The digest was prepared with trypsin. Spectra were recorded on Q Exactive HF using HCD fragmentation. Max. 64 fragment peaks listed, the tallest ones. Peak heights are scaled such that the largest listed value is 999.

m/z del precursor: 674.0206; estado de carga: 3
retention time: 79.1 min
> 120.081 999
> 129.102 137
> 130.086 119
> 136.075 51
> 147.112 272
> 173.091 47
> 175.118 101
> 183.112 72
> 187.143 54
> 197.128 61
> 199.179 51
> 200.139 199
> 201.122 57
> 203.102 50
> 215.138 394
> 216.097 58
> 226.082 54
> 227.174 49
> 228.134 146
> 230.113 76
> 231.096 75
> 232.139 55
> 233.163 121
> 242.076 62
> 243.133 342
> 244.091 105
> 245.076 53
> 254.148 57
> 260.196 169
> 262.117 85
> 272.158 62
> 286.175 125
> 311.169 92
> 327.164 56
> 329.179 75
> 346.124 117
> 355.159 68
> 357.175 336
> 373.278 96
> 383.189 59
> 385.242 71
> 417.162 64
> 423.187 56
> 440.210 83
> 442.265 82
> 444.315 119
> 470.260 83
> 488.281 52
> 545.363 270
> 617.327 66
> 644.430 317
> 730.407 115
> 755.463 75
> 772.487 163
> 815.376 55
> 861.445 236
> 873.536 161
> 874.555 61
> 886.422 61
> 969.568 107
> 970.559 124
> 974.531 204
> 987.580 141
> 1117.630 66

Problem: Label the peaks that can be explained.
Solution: y1 at 147.112 | y2 at 260.196 | y3 at 373.278 | y3++ at 187.143 | y4 at 444.315 | y5 at 545.363 | y6 at 644.430 | y7 at 772.487 | y8 at 873.536 | y9 at 987.580 | b2 at 243.133 | b3 at 357.175 | b4 at 470.260 | b7 at 815.376 | y1-H2O at 129.102 | y1-NH3 at 130.086 | y7-NH3 at 755.463 | y9-H2O at 969.568 | y9-NH3 at 970.559 | y10-NH3 at 1117.630 | a2 at 215.138 | a3 at 329.179 | a4 at 442.265 | int(TA) at 173.091 | int(VT-H2O) at 183.112 | int(LI-CO) at 199.179 | int(NL-CO) at 200.139 | int(VT) at 201.122 | int(TE-CO) at 203.102 | int(NT) at 216.097 | int(EN-H2O) at 226.082 | int(LI) at 227.174 | int(NL) at 228.134 | int(TQ) at 230.113 | int(TE) at 231.096 | int(EN) at 244.091 | int(ED) at 245.076 | int(VTA-H2O) at 254.148 | int(FN) at 262.117 | int(VTA) at 272.158 | int(TAL) at 286.175 | int(TED) at 346.124 | int(VTAL) at 385.242 | int(TEDA) at 417.162 | immonium F at 120.081

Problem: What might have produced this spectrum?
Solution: IENLTEDAFNTQVTALIK, probability 0.99

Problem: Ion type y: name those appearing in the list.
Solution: y1, y2, y3, y4, y5, y6, y7, y8 and y9.

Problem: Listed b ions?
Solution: b2, b3, b4 and b7.

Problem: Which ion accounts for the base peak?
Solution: At m/z 120.081 the ion is immonium F, which denotes the immonium ion of phenylalanine.